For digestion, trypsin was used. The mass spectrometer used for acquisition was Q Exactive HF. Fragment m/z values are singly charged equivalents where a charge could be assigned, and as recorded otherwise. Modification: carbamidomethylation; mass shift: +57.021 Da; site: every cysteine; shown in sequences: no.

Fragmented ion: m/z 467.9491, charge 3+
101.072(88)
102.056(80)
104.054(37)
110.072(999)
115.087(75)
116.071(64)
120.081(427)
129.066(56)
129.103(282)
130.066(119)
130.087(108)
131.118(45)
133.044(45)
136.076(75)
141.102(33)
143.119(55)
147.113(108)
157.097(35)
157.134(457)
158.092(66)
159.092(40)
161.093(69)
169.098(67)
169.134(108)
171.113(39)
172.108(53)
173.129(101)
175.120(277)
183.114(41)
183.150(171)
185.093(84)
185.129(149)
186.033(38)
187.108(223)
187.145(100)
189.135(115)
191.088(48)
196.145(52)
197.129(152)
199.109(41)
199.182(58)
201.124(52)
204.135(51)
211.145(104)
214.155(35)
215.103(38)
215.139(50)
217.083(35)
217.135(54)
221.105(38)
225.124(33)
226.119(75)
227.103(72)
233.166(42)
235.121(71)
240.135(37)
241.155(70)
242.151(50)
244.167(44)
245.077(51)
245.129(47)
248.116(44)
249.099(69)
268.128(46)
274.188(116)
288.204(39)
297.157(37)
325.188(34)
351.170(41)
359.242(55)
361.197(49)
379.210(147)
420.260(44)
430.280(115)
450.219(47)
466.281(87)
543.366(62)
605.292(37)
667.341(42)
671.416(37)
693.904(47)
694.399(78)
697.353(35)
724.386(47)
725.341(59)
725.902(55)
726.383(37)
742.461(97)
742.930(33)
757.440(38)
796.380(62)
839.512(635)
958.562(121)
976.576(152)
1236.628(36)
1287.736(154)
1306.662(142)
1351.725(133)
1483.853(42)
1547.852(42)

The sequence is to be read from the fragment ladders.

Precursor: m/z 467.9491; charge: 3+; neutral mass: 1400.825 Da.

y ions in order from the C-terminus, measured from water plus a proton (19.018):
y1 175.120: +156.102 = R
y2 288.204: +113.084 = L/I
y3 359.242: +71.038 = A
y4 430.280: +71.038 = A
y5 543.366: +113.086 = L/I
y6 671.416: +128.050 = Q
y7 742.461: +71.045 = A
y8 839.512: +97.051 = P
y9 976.576: +137.064 = H
From the end of the y ladder to the whole peptide (MH+): 425.26 = a stretch that the mass alone does not identify

Together the steps give <gap 425.26>HPAQLAALR, with each open stretch written as its mass. Any L could be I.

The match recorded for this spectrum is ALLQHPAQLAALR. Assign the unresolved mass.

425.26 Da is ALLQ, whose residues add up to 425.264.
Whole peptide: calculated 1400.825 Da, measured 1400.825.

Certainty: confident, 99%
Annotation:
- imm. Q, 101.072
- imm. H, 110.072
- a2, 157.134
- y1-NH3, 158.092
- y1, 175.120
- b2, 185.129
- y2, 288.204
- PAQ internal, 297.157
- y3, 359.242
- LQH internal, 379.210
- y8++, 420.260
- y4, 430.280
- y5, 543.366
- y6, 671.416
- y7, 742.461
- y8, 839.512
- y9, 976.576